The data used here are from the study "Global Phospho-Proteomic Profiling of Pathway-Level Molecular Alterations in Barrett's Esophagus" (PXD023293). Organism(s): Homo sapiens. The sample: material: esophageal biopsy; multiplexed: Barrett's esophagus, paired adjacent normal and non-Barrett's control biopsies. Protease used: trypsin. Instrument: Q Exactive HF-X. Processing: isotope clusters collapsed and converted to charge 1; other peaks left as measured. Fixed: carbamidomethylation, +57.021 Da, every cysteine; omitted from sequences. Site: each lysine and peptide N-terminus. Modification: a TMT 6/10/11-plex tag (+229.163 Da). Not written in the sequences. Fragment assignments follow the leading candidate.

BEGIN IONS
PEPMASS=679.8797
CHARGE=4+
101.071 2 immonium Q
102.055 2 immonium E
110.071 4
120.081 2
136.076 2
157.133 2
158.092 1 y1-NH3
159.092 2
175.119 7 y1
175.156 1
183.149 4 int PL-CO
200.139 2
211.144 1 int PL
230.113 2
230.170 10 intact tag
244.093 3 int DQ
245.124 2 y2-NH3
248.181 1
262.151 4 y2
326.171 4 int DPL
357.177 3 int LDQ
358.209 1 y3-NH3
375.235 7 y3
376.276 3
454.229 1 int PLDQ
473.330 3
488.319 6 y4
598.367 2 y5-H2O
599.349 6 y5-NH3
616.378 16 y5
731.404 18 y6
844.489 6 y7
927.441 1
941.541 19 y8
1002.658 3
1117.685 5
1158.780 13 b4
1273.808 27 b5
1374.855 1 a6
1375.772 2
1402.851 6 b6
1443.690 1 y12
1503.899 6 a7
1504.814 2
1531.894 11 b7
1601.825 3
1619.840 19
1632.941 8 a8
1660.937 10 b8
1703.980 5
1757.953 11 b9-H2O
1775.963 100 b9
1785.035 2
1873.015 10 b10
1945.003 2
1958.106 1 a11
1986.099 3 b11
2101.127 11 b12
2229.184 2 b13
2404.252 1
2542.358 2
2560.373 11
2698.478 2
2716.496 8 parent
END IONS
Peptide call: VKKDDEEEDPLDQLISR [secure]
Modified residues: only the fixed ones | Calculated mass: 2715.4899 Da | Precursor error: -0.1 ppm | Intensity explained: 81% | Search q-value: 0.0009 | Source protein: Cytochrome c oxidase assembly factor 4 homolog, mitochondrial (COA4, Q9NYJ1) | Position in protein: 15-31 | Residues whose order the peaks leave open: V1-D4